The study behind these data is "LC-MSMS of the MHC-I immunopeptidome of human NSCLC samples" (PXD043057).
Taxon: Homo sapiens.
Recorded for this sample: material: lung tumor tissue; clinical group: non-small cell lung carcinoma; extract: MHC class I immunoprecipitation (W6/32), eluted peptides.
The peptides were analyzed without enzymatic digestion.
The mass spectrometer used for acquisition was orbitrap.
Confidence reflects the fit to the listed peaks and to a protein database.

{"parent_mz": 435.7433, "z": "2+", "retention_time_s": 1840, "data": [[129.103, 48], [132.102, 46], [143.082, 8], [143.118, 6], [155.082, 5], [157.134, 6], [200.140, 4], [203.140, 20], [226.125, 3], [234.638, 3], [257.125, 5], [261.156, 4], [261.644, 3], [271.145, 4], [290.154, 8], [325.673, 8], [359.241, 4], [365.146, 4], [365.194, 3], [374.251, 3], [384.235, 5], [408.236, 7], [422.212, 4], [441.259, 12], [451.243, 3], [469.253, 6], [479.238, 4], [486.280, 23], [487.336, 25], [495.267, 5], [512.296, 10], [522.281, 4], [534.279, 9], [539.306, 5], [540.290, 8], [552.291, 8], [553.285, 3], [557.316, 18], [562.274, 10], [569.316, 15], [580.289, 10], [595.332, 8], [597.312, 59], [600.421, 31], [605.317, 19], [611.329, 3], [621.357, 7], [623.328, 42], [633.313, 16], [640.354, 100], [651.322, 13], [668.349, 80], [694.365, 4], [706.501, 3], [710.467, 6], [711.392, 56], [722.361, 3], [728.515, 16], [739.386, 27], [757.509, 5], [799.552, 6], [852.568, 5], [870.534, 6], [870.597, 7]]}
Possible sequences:
1) GPRGTQAAL, probability 98%
Share of listed intensity explained: 54%
Cleavages seen: 5 of 8
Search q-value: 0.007
Source protein: Plexin-B3 (PLXNB3, Q9ULL4)
Organism: Homo sapiens
Measured neutral mass: 869.472 Da
Order taken from the database: G1-P2, R3-T5
Fragment ions:
- y1, 132.102
- b2, 155.082
- y2, 203.140
- b5-H2O²⁺, 226.125
- b6-H2O²⁺, 290.154
- b7-H2O²⁺, 325.673
- a5, 441.259
- b5-H2O, 451.243
- b5, 469.253
- int PRGTQ, 540.290
- a6, 569.316
- b6-NH3, 580.289
- b6, 597.312
- int PRGTQA, 611.329
- a7, 640.354
- b7-NH3, 651.322
- b7, 668.349
- a8, 711.392
- b8-NH3, 722.361
- b8, 739.386